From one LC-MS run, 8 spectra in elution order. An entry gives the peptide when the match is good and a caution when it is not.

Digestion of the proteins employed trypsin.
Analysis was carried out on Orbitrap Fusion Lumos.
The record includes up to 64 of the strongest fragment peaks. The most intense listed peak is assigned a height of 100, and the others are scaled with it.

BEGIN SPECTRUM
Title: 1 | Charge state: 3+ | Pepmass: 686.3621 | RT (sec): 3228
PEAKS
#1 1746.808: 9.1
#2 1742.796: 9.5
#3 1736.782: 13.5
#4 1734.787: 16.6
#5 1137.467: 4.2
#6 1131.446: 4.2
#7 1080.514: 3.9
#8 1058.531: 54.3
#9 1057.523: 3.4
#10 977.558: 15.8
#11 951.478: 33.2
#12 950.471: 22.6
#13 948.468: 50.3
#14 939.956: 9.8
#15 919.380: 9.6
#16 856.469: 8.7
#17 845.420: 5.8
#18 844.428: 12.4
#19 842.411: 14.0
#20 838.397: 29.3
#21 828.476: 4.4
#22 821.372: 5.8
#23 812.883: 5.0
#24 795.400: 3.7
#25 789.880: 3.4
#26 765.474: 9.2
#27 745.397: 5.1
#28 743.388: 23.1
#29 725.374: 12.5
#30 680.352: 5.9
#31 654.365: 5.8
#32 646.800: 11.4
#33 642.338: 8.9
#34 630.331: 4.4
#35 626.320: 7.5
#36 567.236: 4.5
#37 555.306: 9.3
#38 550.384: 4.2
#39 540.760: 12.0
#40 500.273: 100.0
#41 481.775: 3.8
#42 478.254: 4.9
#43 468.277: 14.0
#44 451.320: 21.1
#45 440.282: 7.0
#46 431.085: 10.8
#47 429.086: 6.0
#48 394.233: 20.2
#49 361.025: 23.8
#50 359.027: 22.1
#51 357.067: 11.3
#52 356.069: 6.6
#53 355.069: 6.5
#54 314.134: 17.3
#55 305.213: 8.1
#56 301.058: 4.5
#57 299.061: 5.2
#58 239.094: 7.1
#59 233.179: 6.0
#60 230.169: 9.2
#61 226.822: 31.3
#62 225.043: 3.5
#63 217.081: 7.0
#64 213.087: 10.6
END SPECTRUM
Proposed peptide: [TMTpro]-YSSTISDPDTNVK[TMTpro] plus a sodium ion in place of a proton (+21.982 Da), site not determined, 90%
Peak identities: 743.39 [b4]; 451.32 [y1]; 977.56 [y6]; 468.28 [b1]; 725.37 [b4-H2O]; 555.31 [b2]; 765.47 [y4]; 642.34 [b3]; 856.47 [b5]; 305.21 [whole tag]; 440.28 [a1]; 680.35 [precursor-H2O+++]; 828.48 [a5]; 550.38 [y2]; 1080.51 [b7]; 795.40 [y12++]

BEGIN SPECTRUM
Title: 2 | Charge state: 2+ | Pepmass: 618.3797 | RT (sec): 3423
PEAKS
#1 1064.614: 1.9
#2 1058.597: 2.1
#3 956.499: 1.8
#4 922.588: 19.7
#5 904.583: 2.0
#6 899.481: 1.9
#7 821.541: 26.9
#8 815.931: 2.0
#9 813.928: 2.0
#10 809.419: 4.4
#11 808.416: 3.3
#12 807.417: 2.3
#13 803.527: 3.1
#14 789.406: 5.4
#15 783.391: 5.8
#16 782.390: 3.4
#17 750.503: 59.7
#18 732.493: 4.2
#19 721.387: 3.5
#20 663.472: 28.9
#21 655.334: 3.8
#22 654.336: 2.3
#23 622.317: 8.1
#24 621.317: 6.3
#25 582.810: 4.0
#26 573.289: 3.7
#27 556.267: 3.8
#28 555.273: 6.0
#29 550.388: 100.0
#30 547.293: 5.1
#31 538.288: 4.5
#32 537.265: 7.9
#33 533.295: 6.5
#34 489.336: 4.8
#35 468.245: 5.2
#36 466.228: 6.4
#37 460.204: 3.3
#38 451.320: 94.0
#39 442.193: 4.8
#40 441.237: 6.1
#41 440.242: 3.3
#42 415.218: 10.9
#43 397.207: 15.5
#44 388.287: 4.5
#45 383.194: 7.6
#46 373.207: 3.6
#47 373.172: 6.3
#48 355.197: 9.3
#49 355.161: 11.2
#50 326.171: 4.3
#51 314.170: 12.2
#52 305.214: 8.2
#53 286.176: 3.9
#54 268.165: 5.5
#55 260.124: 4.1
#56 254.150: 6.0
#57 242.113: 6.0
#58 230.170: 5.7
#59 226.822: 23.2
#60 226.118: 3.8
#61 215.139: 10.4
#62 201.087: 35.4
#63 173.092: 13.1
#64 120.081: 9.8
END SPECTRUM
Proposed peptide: AEITASLVK[TMTpro], 99%
Mods: a TMTpro tag on K9
Bond coverage: 7 of 8
Residues whose order the peaks leave open: A1-E2
Peak identities: 550.39 [y2]; 451.32 [y1]; 750.50 [y4]; 201.09 [b2]; 663.47 [y3]; 821.54 [y5]; 922.59 [y6]; 397.21 [b4-H2O]; 173.09 [a2]; 314.17 [b3]; 415.22 [b4]; 215.14 [int. IT]; 305.21 [whole tag]; 555.27 [b6-H2O]; 242.11 [int. TAS-H2O]; 468.25 [b5-H2O]; 732.49 [y4-H2O]; 260.12 [int. TAS]; 286.18 [a3]; 573.29 [b6]; 373.21 [int. ITAS]; 803.53 [y5-H2O]; 904.58 [y6-H2O]

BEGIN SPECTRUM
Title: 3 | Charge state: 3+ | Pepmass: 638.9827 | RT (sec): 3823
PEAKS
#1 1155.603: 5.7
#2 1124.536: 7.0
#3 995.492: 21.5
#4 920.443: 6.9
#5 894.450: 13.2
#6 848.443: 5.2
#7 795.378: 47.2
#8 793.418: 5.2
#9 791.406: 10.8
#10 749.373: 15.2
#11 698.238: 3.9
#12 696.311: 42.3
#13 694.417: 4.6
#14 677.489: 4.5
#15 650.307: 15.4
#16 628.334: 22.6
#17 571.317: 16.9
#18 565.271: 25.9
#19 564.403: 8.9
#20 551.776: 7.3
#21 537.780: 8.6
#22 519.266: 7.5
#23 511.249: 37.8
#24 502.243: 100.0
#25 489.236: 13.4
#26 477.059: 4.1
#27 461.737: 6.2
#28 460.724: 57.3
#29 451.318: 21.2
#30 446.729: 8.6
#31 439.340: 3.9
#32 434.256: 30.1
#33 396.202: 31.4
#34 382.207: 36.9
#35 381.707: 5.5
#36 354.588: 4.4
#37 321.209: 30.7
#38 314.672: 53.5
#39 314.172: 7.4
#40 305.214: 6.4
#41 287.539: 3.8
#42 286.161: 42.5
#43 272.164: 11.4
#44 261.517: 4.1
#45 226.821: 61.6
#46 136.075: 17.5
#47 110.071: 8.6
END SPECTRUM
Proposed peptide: [TMTpro]-EHGYETVVMGAS[Formyl]FR, 85%
Mods: a TMTpro tag on the N-terminus and formylation on S12
Bond coverage: 9 of 13
Residues whose order the peaks leave open: G10-R14
Peak identities: 502.24 [b6-H2O++]; 460.72 [b5++]; 314.67 [b3++]; 795.38 [y7]; 286.16 [b2++]; 696.31 [y6]; 511.25 [b6++]; 396.20 [b4++]; 434.26 [b1]; 565.27 [y5]; 628.33 [b3]; 995.49 [y9]; 136.08 [immonium Y]; 571.32 [b2]; 894.45 [y8]; 791.41 [b4]; 110.07 [immonium H]; 551.78 [b7-H2O++]; 1124.54 [y10]; 920.44 [b5]; 305.21 [whole tag]

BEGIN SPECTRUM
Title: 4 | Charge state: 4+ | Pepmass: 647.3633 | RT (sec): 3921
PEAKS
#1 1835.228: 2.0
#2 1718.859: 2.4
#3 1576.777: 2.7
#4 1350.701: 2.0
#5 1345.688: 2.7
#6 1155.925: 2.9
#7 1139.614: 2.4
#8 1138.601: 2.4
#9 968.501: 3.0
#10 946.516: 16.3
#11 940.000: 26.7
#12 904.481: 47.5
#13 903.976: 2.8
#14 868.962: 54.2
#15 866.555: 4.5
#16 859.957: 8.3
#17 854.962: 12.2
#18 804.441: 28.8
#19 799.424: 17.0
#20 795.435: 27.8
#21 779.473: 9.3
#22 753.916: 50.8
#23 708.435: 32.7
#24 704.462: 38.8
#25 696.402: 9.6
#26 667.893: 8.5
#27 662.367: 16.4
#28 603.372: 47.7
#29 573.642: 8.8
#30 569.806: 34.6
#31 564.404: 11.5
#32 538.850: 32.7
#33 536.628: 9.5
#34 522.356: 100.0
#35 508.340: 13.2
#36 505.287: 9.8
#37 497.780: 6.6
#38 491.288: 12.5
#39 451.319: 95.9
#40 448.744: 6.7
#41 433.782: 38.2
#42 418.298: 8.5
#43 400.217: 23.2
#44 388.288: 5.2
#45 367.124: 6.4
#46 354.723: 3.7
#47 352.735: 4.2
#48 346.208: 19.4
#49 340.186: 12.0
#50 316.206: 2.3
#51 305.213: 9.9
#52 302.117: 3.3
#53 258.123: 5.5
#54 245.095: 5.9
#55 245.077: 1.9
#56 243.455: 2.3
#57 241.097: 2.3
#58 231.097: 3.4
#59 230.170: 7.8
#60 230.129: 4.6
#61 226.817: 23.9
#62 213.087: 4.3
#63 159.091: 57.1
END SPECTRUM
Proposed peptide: [TMTpro]-EK[TMTpro]PLET[Formyl]GDTEAAWAK[TMTpro], 90%
Mods: a TMTpro tag on the N-terminus, a TMTpro tag on K2, formylation on T6 and a TMTpro tag on K15
Bond coverage: 12 of 14
Organism: Bdellovibrio bacteriovorus
Residues whose order the peaks leave open: E1-K2, P3-L4
Peak identities: 522.36 [y2]; 451.32 [y1]; 159.09 [immonium W]; 868.96 [b10++]; 753.92 [b8++]; 603.37 [b5++]; 904.48 [b11++]; 433.78 [b2++]; 538.85 [b4++]; 708.44 [y3]; 804.44 [b9++]; 795.44 [b9-H2O++]; 940.00 [b12++]; 346.21 [y3-NH3++]; 340.19 [int. PLE]; 305.21 [whole tag]; 696.40 [b7++]; 779.47 [y4]; 667.89 [b6++]; 859.96 [b10-H2O++]; 258.12 [int. AW]; 230.13 [int. AW-CO]; 866.56 [b2]; 213.09 [int. TE-H2O]; 354.72 [y3++]; 231.10 [int. TE]

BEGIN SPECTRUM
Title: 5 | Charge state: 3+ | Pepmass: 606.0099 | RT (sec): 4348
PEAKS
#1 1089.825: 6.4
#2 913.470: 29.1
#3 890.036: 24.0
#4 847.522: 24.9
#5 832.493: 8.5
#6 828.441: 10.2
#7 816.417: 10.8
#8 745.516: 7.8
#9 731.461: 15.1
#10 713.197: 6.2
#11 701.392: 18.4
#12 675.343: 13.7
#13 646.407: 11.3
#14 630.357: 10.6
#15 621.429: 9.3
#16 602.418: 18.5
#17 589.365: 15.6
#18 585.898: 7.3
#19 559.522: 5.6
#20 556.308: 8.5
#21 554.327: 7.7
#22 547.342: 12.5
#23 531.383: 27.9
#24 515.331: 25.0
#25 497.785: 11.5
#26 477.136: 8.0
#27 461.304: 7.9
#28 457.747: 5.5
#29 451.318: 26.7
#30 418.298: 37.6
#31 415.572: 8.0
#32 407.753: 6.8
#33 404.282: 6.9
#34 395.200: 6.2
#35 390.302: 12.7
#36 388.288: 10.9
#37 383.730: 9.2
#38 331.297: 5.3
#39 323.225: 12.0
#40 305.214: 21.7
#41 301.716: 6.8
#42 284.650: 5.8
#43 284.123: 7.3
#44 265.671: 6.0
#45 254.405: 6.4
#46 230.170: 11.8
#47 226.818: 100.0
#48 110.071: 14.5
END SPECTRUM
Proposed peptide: [TMTpro]-LIAETAPDAN[Deamidated]NLLR, 95%
Mods: a TMTpro tag on the N-terminus and deamidation on N10
Bond coverage: 9 of 13
Residues whose order the peaks leave open: T5-A6, N11-R14
Peak identities: 418.30 [b1]; 913.47 [y8]; 531.38 [b2]; 515.33 [y4]; 305.21 [whole tag]; 602.42 [b3]; 701.39 [y6]; 731.46 [b4]; 390.30 [a1]; 816.42 [y7]; 630.36 [y5]; 284.12 [int. APD]

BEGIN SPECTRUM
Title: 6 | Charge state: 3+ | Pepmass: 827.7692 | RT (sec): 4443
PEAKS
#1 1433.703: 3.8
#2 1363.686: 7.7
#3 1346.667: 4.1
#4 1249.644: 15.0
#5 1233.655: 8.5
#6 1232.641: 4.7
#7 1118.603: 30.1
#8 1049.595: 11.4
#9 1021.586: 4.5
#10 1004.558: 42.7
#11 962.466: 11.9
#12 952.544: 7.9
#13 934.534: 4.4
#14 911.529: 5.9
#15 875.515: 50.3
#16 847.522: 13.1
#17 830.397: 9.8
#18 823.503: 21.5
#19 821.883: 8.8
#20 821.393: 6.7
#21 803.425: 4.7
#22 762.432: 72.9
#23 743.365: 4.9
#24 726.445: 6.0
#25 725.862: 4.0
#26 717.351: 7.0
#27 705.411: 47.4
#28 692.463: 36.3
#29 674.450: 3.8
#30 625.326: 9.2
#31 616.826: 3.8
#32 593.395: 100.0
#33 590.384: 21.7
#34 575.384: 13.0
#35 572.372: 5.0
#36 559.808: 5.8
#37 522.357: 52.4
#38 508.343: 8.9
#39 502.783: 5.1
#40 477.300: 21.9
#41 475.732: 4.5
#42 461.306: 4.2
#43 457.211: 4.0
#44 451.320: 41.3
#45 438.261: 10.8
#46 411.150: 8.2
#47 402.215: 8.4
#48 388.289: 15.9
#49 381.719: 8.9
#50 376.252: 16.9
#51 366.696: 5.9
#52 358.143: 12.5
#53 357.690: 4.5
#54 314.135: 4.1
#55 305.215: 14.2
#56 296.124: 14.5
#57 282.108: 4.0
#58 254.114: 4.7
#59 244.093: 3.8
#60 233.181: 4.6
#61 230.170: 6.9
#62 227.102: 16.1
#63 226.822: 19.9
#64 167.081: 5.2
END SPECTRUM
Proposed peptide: unidentified

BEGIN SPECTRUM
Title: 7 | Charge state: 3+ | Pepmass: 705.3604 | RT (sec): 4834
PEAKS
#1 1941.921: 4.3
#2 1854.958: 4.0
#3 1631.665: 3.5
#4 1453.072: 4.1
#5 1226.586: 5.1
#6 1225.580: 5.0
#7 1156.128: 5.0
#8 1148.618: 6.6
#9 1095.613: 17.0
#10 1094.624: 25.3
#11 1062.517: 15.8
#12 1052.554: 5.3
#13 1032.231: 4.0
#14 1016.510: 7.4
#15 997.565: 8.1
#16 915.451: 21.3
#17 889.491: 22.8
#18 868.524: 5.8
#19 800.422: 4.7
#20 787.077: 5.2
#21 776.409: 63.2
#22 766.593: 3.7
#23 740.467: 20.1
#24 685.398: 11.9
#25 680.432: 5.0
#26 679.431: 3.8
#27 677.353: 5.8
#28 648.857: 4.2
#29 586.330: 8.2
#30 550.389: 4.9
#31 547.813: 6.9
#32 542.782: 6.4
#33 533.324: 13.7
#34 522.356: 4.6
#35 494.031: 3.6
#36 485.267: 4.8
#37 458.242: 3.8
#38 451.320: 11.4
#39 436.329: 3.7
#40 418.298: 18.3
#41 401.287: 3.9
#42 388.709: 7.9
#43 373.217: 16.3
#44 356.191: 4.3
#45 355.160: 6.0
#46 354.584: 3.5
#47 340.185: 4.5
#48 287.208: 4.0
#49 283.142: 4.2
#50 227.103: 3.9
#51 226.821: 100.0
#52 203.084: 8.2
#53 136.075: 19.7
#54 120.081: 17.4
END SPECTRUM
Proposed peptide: [TMTpro]-LDQDLYFS[Formyl]DVNVPTR, 90%
Mods: a TMTpro tag on the N-terminus and formylation on S8
Bond coverage: 10 of 14
Organism: Bdellovibrio bacteriovorus
Residues whose order the peaks leave open: Q3-D4, N11-V12, P13-R15
Peak identities: 776.41 [b4]; 889.49 [b5]; 915.45 [y8]; 136.08 [immonium Y]; 418.30 [b1]; 120.08 [immonium F]; 373.22 [y3]; 1062.52 [y9]; 533.32 [b2]; 685.40 [y6]; 586.33 [y5]; 1052.55 [b6]; 1226.59 [y10 isotope]; 1225.58 [y10]; 800.42 [y7]; 356.19 [y3-NH3]

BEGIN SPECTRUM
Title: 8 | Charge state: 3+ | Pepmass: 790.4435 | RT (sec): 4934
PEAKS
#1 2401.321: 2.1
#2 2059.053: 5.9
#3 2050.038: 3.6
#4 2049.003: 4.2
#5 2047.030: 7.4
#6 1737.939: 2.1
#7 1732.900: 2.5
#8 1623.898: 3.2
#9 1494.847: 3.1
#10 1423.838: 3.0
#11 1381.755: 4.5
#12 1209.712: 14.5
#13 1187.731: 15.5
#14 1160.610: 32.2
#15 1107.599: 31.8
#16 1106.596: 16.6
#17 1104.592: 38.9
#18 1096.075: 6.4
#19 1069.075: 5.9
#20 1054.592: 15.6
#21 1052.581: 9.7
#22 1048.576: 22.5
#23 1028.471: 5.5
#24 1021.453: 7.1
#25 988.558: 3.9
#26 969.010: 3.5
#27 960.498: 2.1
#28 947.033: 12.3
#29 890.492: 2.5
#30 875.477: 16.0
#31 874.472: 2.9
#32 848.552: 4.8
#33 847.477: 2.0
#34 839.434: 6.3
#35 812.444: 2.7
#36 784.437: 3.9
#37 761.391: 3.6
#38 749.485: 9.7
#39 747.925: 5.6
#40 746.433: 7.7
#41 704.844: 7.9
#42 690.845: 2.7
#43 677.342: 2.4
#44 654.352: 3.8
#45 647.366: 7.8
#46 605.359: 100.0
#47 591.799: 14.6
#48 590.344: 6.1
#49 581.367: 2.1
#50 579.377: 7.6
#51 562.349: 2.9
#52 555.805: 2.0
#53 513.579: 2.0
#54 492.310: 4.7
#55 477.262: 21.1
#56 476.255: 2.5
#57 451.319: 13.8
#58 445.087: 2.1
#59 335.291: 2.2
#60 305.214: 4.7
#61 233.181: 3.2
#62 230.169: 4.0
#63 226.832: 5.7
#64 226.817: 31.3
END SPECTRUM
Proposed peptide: [TMTpro]-GDLGVEIGDPELVGIQK[TMTpro], carrying a sodium ion in place of a proton (+21.982 Da) at an undetermined site, 90%
Peak identities: 605.36 [y8++]; 1160.61 [b9]; 477.26 [b2]; 875.48 [b6]; 1209.71 [y8]; 451.32 [y1]; 947.03 [y15++]; 749.49 [y4]; 647.37 [b4]; 746.43 [b5]; 579.38 [y2]; 590.34 [b3]; 747.93 [y11++]; 848.55 [y5]; 305.21 [whole tag]; 1381.76 [y10]; 784.44 [precursor-H2O+++]; 988.56 [b7]; 1623.90 [y12]; 1494.85 [y11]; 562.35 [a3]; 812.44 [y12++]; 890.49 [y14++]; 847.48 [a6]